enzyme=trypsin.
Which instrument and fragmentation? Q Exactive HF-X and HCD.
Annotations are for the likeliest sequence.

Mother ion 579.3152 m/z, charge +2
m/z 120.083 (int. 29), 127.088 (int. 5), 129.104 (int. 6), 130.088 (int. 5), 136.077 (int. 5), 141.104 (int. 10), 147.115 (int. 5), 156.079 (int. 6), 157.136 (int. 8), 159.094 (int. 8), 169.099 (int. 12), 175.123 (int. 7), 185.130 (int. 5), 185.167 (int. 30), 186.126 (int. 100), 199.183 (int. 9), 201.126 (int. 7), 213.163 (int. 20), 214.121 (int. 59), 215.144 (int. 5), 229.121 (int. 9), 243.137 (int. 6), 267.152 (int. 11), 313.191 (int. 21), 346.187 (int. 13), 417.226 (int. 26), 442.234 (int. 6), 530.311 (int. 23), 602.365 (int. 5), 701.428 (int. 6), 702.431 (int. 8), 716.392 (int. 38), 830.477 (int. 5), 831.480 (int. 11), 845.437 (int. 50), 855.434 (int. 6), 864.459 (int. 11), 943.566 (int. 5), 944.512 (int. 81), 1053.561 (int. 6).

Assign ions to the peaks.
y1 = 175.123; y3 = 346.187; y4 = 417.226; y5 = 530.311; y6 = 716.392; y7 = 845.437; y8 = 944.512; b2 = 214.121; b3 = 313.191; b4 = 442.234; a2 = 186.126; int(LA-CO) = 157.136; int(LA) = 185.130; int(VE-CO) = 201.126; int(VE) = 229.121; Imm-W = 159.094

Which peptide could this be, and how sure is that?
NVVEWLAGNR 0.99